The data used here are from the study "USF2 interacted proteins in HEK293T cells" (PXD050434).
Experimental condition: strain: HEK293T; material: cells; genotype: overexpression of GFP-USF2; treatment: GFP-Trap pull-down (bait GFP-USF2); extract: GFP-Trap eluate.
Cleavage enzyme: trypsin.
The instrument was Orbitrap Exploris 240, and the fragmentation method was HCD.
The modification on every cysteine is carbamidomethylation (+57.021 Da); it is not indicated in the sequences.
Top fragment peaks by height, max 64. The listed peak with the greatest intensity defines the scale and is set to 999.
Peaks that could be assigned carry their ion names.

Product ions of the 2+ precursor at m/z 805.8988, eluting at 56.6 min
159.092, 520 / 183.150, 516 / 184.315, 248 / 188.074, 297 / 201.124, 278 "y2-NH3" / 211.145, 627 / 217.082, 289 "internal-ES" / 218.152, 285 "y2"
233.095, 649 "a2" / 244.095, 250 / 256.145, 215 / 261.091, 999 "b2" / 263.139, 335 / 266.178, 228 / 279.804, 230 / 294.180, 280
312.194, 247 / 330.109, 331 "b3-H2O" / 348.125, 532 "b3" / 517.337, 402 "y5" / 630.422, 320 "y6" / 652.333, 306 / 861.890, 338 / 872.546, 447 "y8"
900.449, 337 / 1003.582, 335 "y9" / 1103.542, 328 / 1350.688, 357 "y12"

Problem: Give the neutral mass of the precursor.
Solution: (m/z − 1.00728) × 2 = 1609.783 Da.

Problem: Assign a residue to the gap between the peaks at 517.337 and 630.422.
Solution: The separation is 113.085, consistent with leucine or isoleucine (L/I) at residue mass 113.084.

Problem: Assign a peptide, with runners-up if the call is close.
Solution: MESEMMEILSVLAK (confidence 99%)

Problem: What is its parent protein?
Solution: Protein unc-45 homolog A (UNC45A, Q9H3U1), residues 901 to 914.